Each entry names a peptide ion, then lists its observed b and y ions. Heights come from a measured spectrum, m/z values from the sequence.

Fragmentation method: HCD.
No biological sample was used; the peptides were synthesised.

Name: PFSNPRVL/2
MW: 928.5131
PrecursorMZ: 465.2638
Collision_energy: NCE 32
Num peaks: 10
132.102 4 y1
245.128 16 b2
332.160 6 b3
350.182 5 b6++
399.716 4 b7++
446.203 3 b4
484.324 26 y4
598.367 11 y5
685.399 100 y6
832.468 77 y7

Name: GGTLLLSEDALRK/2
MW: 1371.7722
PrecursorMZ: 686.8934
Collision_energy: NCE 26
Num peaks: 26
147.113 7 y1
216.098 18 b3
303.214 9 y2
329.182 40 b4
416.298 4 y3
442.266 48 b5
466.264 6 y8++
487.335 18 y4
522.806 20 y9++
555.350 20 b6
579.348 19 y10++
602.362 15 y5
613.841 6 b12++
629.872 9 y11++
642.382 5 b7
658.383 4 y12++
731.405 24 y6
771.425 2 b8
818.437 100 y7
886.452 4 b9
931.521 96 y8
957.489 1 b10
1044.605 41 y9
1070.573 2 b11
1157.689 4 y10
1226.674 5 b12

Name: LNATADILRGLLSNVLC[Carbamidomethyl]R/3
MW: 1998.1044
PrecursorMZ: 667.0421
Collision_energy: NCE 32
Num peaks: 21
175.119 8 y1
228.134 35 b2
299.171 10 b3
335.150 2 y2
400.219 2 b4
448.234 7 y3
547.302 4 y4
594.338 3 y10++
650.880 8 y11++
661.345 6 y5
707.422 33 y12++
748.377 12 y6
764.935 33 y13++
800.454 69 y14++
850.977 66 y15++
861.461 7 y7
886.496 100 y16++
943.517 42 y17++
974.545 2 y8
1025.574 2 b10
1031.567 7 y9

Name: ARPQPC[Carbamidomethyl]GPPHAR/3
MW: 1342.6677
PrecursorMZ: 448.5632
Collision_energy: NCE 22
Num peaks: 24
175.119 6 y1
227.132 6 b4++
228.146 15 b2
240.638 3 y4++
246.156 9 y2
275.658 24 b5++
289.164 66 y5++
317.675 29 y6++
355.674 19 b6++
383.215 9 y3
384.185 41 b7++
432.711 14 b8++
446.216 77 y8++
453.257 100 b4
480.268 75 y4
549.767 14 b10++
558.772 24 y10++
577.320 62 y5
585.285 10 b11++
634.342 99 y6
710.340 15 b6
767.362 62 b7
794.373 13 y7
891.425 15 y8

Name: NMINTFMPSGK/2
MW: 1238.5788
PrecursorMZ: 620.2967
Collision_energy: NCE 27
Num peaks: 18
147.113 2 y1
204.134 5 y2
246.091 72 b2
291.166 4 y3
359.175 46 b3
388.219 76 y4
441.213 2 y8++
473.218 3 b4
497.755 2 y9++
519.260 18 y5
574.265 3 b5
666.328 20 y6
721.334 2 b6
767.376 25 y7
852.374 2 b7
881.419 100 y8
994.503 79 y9
1125.543 1 y10

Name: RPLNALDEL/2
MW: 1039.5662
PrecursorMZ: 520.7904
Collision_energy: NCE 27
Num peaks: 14
132.102 35 y1
254.161 5 b2
261.145 7 y2
276.666 6 b5++
333.208 4 b6++
367.245 7 b3
376.171 8 y3
390.722 19 b7++
455.243 14 b8++
481.288 12 b4
552.325 41 b5
665.409 71 b6
780.436 100 b7
909.479 90 b8

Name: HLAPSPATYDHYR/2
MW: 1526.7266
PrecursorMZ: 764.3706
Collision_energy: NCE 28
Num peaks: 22
175.119 3 y1
251.150 100 b2
322.187 42 b3
338.182 2 y2
475.241 31 y3
506.272 3 b5
511.738 9 y8++
555.254 3 y9++
590.268 2 y4
603.781 8 y10++
639.299 12 y11++
695.841 2 y12++
753.331 2 y5
854.379 2 y6
925.416 1 y7
1022.469 13 y8
1053.500 5 b10
1109.501 7 y9
1190.559 2 b11
1206.554 97 y10
1277.591 73 y11
1390.675 9 y12

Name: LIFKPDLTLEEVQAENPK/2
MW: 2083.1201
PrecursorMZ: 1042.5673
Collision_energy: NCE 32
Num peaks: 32
147.113 7 y1
227.175 76 b2
244.166 43 y2
358.208 20 y3
374.244 16 b3
487.251 9 y4
502.339 3 b4
558.288 15 y5
599.392 2 b5
650.363 4 b11++
686.347 17 y6
714.419 4 b6
785.415 11 y7
791.902 6 y14++
827.503 5 b7
855.949 16 y15++
914.458 14 y8
928.550 4 b8
929.483 10 y16++
1041.634 4 b9
1156.584 12 y10
1170.677 4 b10
1257.632 18 y11
1299.719 3 b11
1370.716 12 y12
1398.788 3 b12
1485.743 7 y13
1526.846 2 b13
1582.796 100 y14
1710.891 2 y15
1840.969 4 b16
1857.959 3 y16

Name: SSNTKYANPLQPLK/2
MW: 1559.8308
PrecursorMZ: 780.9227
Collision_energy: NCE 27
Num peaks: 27
147.113 11 y1
175.071 2 b2
260.197 4 y2
289.114 4 b3
357.250 100 y3
390.162 21 b4
482.230 6 b9++
485.308 6 y4
518.257 6 b5
586.345 11 y10++
602.801 4 b11++
636.869 9 y11++
651.328 2 b12++
681.320 17 b6
693.891 11 y12++
695.445 30 y6
737.407 6 y13++
752.357 11 b7
809.488 17 y7
866.400 23 b8
880.525 28 y8
1043.588 57 y9
1076.537 11 b10
1171.683 13 y10
1204.596 36 b11
1272.731 4 y11
1414.733 4 b13

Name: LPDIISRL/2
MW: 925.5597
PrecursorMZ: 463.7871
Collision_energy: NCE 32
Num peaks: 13
132.102 7 y1
211.144 7 b2
288.203 2 y2
326.171 23 b3
375.235 26 y3
398.240 4 b7++
407.245 87 y7++
439.255 3 b4
488.319 53 y4
601.403 59 y5
716.430 100 y6
795.472 1 b7
813.483 42 y7

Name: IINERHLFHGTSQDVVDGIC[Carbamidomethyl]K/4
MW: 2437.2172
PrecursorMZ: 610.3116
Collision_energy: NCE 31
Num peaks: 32
147.113 9 y1
227.175 3 b2
307.143 35 y2
341.218 1 b3
346.176 2 y6++
382.214 2 b6++
420.228 4 y3
438.756 1 b7++
440.239 2 b11+++
469.249 2 b12+++
477.249 26 y4
511.936 2 b13+++
550.278 23 b14+++
580.820 8 b9++
592.276 49 y5
604.961 3 y16+++
609.331 6 b10++
626.362 2 b5
659.854 7 b11++
691.344 44 y6
703.370 7 b12++
708.333 2 y13++
738.024 1 y19+++
763.421 3 b6
767.400 7 b13++
790.413 6 y7
824.913 100 b14++
874.447 15 b15++
876.505 6 b7
905.440 3 y8
1023.573 7 b8
1160.632 4 b9

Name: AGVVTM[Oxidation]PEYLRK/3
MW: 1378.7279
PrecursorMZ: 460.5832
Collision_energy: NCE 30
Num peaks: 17
129.066 8 b2
147.113 2 y1
228.134 12 b3
303.214 2 y2
403.232 14 y6++
416.298 3 y3
476.750 17 y7++
527.273 27 y8++
576.808 25 y9++
579.361 10 y4
626.342 4 y10++
654.853 9 y11++
708.404 3 y5
805.457 100 y6
952.492 8 y7
1053.540 8 y8
1152.608 2 y9